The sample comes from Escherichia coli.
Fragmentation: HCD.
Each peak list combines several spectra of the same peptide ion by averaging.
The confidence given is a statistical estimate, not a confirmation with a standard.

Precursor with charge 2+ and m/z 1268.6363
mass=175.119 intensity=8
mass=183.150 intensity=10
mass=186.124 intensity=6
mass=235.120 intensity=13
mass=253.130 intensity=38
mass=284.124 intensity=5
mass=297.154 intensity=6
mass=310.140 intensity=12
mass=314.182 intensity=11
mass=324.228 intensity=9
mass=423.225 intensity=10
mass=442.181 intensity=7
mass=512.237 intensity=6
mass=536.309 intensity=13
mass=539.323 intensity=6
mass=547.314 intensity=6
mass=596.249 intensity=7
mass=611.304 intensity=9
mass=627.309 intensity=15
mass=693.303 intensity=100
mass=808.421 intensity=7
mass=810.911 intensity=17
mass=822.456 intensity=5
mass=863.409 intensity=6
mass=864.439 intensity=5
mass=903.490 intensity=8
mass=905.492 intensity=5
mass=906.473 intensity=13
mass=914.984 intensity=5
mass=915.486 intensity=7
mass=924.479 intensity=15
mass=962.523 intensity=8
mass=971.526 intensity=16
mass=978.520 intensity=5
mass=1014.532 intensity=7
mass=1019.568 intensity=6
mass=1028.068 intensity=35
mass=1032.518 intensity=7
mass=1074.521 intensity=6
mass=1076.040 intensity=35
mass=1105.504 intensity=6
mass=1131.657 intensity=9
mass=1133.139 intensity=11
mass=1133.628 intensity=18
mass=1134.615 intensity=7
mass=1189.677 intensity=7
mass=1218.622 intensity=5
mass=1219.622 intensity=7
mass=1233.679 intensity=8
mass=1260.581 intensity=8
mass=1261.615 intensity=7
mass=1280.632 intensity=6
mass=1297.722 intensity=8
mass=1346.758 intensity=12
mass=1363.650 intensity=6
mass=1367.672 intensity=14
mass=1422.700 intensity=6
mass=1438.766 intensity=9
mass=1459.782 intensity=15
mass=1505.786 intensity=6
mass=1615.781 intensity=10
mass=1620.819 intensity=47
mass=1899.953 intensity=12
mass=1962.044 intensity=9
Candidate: ASVGAPPDILGPLGQNWGLPPMDPH, probable, 90%
PTMs: none
Share of listed intensity explained: 35%
Bond coverage: 8 of 24
Source protein: 4-alpha-glucanotransferase (malQ, P15977)
Stretches of unproven order: A1-A5, P6-I9, P12-W17, G18-L19, P21-D23, P24-H25
What each peak is: 253.130 (y2), 596.249 (y5), 693.303 (y6), 863.409 (y8), 1615.781 (y15), 1076.040 (y20²⁺), 808.421 (b9), 978.520 (b11), 235.120 (y2-H2O), 297.154 (b4-H2O), 903.490 (b10-H2O), 310.140 (int(PPD)), 423.225 (int(PPDI)), 536.309 (int(PPDIL))